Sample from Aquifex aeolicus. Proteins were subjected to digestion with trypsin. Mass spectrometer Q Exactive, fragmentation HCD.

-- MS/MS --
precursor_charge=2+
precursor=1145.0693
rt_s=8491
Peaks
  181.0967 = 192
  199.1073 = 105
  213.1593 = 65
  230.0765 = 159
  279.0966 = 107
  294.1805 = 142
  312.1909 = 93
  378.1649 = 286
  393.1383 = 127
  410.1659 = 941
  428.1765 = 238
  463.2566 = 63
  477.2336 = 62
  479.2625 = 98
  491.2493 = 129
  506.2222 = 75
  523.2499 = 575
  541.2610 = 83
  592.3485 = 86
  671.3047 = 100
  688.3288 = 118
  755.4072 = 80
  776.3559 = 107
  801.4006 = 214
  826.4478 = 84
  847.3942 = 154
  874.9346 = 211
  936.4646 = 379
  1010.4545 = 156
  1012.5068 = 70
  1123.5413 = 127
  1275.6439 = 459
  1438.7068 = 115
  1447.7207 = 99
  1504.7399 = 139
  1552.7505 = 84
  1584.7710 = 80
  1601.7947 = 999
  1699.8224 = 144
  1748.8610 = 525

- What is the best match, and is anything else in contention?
  DNPTIFPGPQVLYAWNEEAK (90%)

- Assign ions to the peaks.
  internal PT-H2O at 181.0967 | internal PT at 199.1073 | internal VL at 213.1593 | b2 at 230.0765 | internal PTI-H2O at 294.1805 | internal PTI at 312.1909 | b4-H2O at 410.1659 | b4 at 428.1765 | internal PGPQV at 479.2625 | b5-H2O at 523.2499 | b5 at 541.2610 | internal PGPQVL at 592.3485 | b6-NH3 at 671.3047 | b6 at 688.3288 | y6 at 776.3559 | y14 2+ at 801.4006 | y7 at 847.3942 | y15 2+ at 874.9346 | y8 at 1010.4545 | y9 at 1123.5413 | y12 at 1447.7207 | y13 at 1504.7399 | y14-NH3 at 1584.7710 | y14 at 1601.7947 | y15 at 1748.8610
Probable second peptide in the scan: YDVIVFNYPEIPFTESEVK [z=2] - b2 at 279.0966 | b3 at 378.1649 | b4 at 491.2493 | y8 at 936.4646 | y11 at 1275.6439 | y12 at 1438.7068 | y13 at 1552.7505 | y14 at 1699.8224